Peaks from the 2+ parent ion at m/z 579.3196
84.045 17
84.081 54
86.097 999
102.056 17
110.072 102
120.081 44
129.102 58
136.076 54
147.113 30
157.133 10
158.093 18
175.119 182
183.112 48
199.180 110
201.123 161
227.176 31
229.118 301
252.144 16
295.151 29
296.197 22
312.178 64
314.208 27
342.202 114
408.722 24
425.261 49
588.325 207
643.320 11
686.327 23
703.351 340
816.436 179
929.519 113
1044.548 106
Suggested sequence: IDLIDYLHR (99%)
Chemical formula: C53H84N14O15
Theoretical neutral mass: 1156.6241 Da
Precursor mass error: +0.5 ppm
Cleavages seen: 8 of 8
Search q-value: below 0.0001
From protein: Cystathionine beta-synthase (MXAN_2041, Q1DAQ3)
Measured neutral mass: 1156.625 Da
Peak annotations:
* 175.12 = y1 +R
* 312.18 = y2 +H
* 425.26 = y3 +L
* 588.33 = y4 +Y
* 703.35 = y5 +D
* 816.44 = y6 +I
* 408.72 = y6²⁺
* 929.52 = y7 +L
* 1044.55 = y8 +D
* 229.12 = b2 +ID
* 342.20 = b3 +L
* 158.09 = y1-NH3
* 295.15 = y2-NH3
* 686.33 = y5-NH3
* 201.12 = a2
* 314.21 = a3
* 199.18 = int LI-CO
* 227.18 = int LI
* 86.10 = immonium L/I
* 110.07 = immonium H
* 136.08 = immonium Y

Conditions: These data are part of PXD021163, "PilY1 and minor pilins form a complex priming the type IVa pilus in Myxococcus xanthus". Sample species: Myxococcus xanthus DK 1622. Protease for the digest: trypsin. What were the spectra measured on? Q Exactive.